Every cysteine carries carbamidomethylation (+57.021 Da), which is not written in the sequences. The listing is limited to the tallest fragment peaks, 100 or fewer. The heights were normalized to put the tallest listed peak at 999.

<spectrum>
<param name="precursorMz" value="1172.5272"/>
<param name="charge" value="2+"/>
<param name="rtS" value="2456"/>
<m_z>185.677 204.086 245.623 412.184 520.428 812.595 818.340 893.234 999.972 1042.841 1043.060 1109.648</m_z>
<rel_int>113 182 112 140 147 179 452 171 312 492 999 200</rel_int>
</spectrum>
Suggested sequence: HHHM(+15.99)TGTNDLYYDPGNTAKR, probability 60%; or something else, probability 40%
Identified fragments: 412.184 [b3], 818.340 [b7]

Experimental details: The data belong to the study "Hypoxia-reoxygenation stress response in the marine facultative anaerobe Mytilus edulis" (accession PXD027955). Species: Mytilus edulis. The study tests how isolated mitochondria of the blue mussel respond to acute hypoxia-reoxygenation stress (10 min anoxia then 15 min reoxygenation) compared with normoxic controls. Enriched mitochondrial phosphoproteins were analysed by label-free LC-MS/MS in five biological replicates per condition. Proteins were proteolysed with trypsin. The instrument in this experiment was Q Exactive.